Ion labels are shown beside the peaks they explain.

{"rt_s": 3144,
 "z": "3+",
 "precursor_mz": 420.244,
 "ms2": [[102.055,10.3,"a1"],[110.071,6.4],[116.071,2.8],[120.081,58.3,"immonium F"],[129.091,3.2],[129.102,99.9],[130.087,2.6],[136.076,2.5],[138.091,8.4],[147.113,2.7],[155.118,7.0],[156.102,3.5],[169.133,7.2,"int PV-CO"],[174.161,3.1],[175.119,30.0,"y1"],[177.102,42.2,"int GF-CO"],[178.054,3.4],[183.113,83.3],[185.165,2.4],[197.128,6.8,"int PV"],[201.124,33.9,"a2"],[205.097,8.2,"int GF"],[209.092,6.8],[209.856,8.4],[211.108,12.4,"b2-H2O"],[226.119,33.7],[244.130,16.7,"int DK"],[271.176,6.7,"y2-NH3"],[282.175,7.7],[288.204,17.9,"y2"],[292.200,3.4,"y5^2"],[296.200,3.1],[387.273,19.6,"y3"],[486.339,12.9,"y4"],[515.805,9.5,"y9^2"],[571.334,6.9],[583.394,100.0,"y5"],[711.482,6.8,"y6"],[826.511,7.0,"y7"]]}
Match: EVGFDKPVVLR (confidence 0.99)
PTMs: none | Chemical formula: C58H95N15O16 | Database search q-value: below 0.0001 | From protein: Succinate--CoA ligase [ADP-forming] subunit beta, mitochondrial (BN1205_093800, A0A0F7V455) | Organism: Toxoplasma gondii | Observed mass: 1257.710 Da

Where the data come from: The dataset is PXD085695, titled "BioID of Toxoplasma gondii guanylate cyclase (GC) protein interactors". Organism(s): Toxoplasma gondii RH. Sample conditions: strain: RH; material: tachyzoites (purified from human foreskin fibroblasts); treatment: biotin 160 µM; time: 18 h; medium: D10 medium on human foreskin fibroblasts; extract: streptavidin pull-down of biotinylated proteins, on-bead trypsin digest. Peptides were generated by digestion with trypsin. The mass spectrometer was Q Exactive.